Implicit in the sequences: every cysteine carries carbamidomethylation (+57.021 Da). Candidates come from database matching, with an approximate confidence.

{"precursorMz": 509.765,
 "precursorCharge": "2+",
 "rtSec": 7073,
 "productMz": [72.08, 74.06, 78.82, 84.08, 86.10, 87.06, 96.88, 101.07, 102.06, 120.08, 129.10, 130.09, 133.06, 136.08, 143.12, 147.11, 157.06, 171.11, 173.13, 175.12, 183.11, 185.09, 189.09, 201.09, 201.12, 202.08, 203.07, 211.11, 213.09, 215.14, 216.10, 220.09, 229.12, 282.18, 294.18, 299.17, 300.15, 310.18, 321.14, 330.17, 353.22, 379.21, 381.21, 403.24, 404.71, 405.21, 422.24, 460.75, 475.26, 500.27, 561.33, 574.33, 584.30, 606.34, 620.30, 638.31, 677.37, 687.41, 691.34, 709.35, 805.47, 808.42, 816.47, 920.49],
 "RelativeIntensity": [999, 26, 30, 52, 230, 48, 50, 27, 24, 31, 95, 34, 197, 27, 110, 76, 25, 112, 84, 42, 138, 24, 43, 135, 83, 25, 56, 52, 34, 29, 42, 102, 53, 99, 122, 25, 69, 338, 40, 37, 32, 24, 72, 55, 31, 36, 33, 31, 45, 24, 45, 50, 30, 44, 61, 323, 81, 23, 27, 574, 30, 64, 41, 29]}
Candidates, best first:
1) (pyro)-QVVAESQFK (0.99)
Mods: cyclisation to pyroglutamate on the N-terminus
Peak identities: 72.08 -> Imm-V, 84.08 -> Imm-K-17, 101.07 -> Imm-Q, 102.06 -> Imm-E, 120.08 -> Imm-F, 129.10 -> y1-18, 130.09 -> y1-17, 143.12 -> int(VA-28), 147.11 -> y1, 171.11 -> int(VA), 183.11 -> a2, 201.09 -> int(AE), 211.11 -> b2, 216.10 -> int(SQ), 282.18 -> a3, 294.18 -> y2, 300.15 -> int(VAE), 310.18 -> b3, 353.22 -> a4, 381.21 -> b4, 404.71 -> y7^2+, 405.21 -> y3-17, 422.24 -> y3, 620.30 -> y5-18, 638.31 -> y5, 691.34 -> y6-18, 709.35 -> y6, 808.42 -> y7

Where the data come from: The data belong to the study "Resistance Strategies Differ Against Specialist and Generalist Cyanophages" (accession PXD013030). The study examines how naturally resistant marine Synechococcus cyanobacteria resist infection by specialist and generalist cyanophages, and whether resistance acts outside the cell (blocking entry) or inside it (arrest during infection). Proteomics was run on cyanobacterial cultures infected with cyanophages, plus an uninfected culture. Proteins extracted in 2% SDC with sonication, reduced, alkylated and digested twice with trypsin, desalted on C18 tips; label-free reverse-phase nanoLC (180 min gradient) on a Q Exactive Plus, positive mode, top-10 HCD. The proteins had been digested by trypsin. Fragmentation was done with HCD.